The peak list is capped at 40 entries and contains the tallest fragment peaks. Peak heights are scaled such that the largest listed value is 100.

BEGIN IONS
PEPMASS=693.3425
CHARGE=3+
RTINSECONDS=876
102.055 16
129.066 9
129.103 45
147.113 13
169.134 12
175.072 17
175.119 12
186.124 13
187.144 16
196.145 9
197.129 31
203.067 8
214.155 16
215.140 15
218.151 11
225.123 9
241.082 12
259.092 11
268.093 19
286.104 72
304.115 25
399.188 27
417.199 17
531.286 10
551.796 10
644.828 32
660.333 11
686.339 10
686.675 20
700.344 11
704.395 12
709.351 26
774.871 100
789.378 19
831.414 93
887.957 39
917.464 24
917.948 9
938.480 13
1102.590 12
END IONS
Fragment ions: 175.119 y1 +R, 531.286 y4 +INE, 660.333 y5 +E, 789.378 y6 +E, 917.464 y7 +K, 1102.590 y9 +GK, 551.796 y9 2+, 644.828 y11 2+ +GE, 709.351 y12 2+ +E, 774.871 y13 2+ +M, 831.414 y14 2+ +I, 887.957 y15 2+ +L, 938.480 y16 2+ +T, 203.067 b2 +DS, 304.115 b3 +T, 417.199 b4 +L, 700.344 y12-H2O 2+, 286.104 b3-H2O, 399.188 b4-H2O, 175.072 a2, 186.124 GK internal, 187.144 TL-CO internal, 197.129 TL-H2O internal, 215.140 TL internal, 241.082 EE-H2O internal, 259.092 EE internal, 102.055 imm E
Proposed sequence: DSTLIMEGEGKKEEINER (prob. 99%)
Molecular formula: C85H144N24O34S
Calculated monoisotopic mass: 2076.9997 Da
Bond coverage: 12 of 17
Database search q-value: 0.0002
Protein: Heat shock protein 60 (PF3D7_1015600, Q8IJN9)
Location: 358-375
Species: Plasmodium falciparum

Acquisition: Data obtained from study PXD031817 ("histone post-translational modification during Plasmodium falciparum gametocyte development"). The specimen is from Plasmodium falciparum 3D7. Conditions of this sample: strain: 3D7; material: gametocytes; extract: acid-extracted histones, in-gel digest. Protease for the digest: trypsin. Which instrument? Q Exactive Plus.